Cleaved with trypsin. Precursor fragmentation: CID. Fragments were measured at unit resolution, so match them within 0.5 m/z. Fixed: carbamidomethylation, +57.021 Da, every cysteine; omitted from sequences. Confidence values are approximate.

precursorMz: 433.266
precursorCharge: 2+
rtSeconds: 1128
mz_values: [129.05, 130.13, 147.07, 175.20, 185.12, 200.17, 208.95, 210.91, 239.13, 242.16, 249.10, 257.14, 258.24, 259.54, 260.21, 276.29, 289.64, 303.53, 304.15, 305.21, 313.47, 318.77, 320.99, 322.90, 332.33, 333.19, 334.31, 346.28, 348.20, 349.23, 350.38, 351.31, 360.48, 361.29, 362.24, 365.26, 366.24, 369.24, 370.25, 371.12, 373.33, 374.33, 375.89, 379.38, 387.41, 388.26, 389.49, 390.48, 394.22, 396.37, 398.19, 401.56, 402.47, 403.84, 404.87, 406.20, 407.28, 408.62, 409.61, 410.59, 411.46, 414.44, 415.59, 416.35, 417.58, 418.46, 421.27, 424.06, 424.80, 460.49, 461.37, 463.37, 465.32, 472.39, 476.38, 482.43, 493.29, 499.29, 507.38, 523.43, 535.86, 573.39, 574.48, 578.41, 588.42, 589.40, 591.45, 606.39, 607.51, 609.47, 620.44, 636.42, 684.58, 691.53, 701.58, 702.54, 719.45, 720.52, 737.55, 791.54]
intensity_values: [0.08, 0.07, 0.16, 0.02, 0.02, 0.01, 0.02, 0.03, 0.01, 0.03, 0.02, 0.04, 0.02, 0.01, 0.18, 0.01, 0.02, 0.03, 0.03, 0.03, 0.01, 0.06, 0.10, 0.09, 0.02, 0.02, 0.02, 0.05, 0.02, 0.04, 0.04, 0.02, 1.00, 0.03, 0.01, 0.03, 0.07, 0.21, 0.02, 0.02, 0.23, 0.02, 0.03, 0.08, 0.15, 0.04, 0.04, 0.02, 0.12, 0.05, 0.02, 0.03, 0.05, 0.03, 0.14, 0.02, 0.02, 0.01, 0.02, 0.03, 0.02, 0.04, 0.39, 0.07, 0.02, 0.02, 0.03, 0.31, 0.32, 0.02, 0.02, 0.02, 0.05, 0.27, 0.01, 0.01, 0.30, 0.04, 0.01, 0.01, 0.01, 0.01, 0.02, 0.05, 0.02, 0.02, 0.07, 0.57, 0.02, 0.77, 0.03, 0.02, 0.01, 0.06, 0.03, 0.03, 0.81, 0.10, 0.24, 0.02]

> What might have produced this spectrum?
  GAQHVIIK | firm

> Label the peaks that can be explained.
b7++ = 360.48, b7+ = 719.45, y5+ = 609.47, b6+ = 606.39, precursor-H2O++ = 424.06, b5+ = 493.29, y4+ = 472.39, y6+ = 737.55, y3+ = 373.33, y6++ = 369.24, y2+ = 260.21, y1+ = 147.07, y7++ = 404.87, b4+ = 394.22, y5-H2O+ = 591.45, a4+ = 366.24, a5+ = 465.32, a6+ = 578.41, b3+ = 257.14, b6-NH3+ = 589.40, b6+ iso1 = 607.51, y3+ iso1 = 374.33

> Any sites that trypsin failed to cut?
Zero missed sites.